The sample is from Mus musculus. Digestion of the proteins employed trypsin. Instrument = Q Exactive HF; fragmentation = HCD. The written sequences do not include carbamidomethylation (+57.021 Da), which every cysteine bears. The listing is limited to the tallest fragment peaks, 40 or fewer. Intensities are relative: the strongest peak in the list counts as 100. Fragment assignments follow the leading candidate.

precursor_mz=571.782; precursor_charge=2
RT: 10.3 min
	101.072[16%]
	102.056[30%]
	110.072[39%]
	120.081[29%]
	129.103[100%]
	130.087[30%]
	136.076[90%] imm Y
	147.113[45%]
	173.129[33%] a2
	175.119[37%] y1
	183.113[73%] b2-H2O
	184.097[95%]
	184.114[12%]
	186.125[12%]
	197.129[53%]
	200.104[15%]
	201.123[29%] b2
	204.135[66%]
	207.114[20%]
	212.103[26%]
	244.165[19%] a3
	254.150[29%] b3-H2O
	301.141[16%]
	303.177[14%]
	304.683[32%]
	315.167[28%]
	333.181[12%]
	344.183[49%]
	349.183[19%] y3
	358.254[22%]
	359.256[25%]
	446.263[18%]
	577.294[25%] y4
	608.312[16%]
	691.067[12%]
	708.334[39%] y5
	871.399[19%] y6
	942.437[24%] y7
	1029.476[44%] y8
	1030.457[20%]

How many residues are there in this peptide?
The peptide is 9 residues long.

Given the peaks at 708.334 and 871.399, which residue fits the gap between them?
Gap 163.065: tyrosine (Y), residue mass 163.063.

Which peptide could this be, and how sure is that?
ISAYMK[Succinyl]SSR [0.90]

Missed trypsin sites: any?
No site was missed.

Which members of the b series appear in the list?
b2.

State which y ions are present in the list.
y1, y3, y4, y5, y6, y7 and y8.